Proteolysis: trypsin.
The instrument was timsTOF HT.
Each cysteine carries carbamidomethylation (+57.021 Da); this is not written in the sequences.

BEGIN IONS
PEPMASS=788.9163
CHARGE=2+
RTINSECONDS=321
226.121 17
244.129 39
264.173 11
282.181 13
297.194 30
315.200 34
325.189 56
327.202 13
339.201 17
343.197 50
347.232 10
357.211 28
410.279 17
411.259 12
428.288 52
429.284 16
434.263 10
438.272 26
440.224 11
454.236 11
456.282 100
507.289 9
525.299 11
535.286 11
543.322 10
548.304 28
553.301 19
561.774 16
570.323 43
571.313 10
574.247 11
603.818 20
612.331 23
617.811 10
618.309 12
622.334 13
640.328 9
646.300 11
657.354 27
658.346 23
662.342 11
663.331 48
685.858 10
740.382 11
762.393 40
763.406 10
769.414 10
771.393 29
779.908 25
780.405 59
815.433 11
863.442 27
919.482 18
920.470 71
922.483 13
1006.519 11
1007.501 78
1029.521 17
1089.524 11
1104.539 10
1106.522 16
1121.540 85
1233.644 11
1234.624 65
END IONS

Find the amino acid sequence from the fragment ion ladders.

The neutral mass calculated from the precursor m/z 788.9163 and charge 2+ is 1575.818 Da.

The y series is read from the C-terminus and starts from water plus a proton (19.018):
y? 347.232: +328.214 = an unassigned stretch
y? 434.263: +87.031 = S
y? 548.304: +114.041 = N
y? 663.331: +115.027 = tentatively D
y? 762.393: +99.062 = V
y? 863.442: +101.049 = T
y? 920.470: +57.028 = G
y? 1007.501: +87.031 = S
y? 1121.540: +114.039 = N
y? 1234.624: +113.084 = L/I
From the last y ion up to MH+: 342.20 = an unassigned stretch

The b series is read from the N-terminus and starts from a proton (1.007):
b? 244.129: +243.122 = tentatively D + K, or R + S, order unknown
b? 343.197: +99.068 = V
b? 456.282: +113.085 = L/I
b? 570.323: +114.041 = N
b? 657.354: +87.031 = S
b? 815.433: +158.079 = tentatively A + S, or G + T, order unknown
b? 1029.521: +214.088 = tentatively D + V, order unknown

Reading, N- to C-terminus: (243.122 Da)VLNSGTV(115.027 Da)NS(328.214 Da) (unresolved stretches are given as masses). Leu and Ile weigh the same, so both are written L.

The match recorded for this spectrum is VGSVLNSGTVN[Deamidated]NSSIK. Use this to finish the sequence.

243.122: VGS, 243.122 by calculation
115.027: N[Deamidated], 115.027 by calculation
328.214: SIK, 328.211 by calculation
The peptide's calculated mass is 1575.810 Da.

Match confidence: 98%
Explained peaks:
  226.121 b3-H2O
  244.129 b3
  315.200 a4
  325.189 b4-H2O
  327.202 VLN internal
  343.197 b4
  347.232 y3
  357.211 GSVL internal
  428.288 a5
  434.263 y4
  438.272 b5-H2O
  456.282 b5
  548.304 y5
  553.301 b6-NH3
  570.323 b6
  617.811 y12(2+)
  618.309 y12(2+) iso1
  640.328 b7-NH3
  646.300 y6-NH3
  657.354 b7
  658.346 y13-H2O(2+)
  663.331 y6
  762.393 y7
  779.908 prec-H2O(2+)
  780.405 prec-NH3(2+)
  815.433 b9
  863.442 y8
  920.470 y9
  1007.501 y10
  1029.521 b11
  1121.540 y11
  1234.624 y12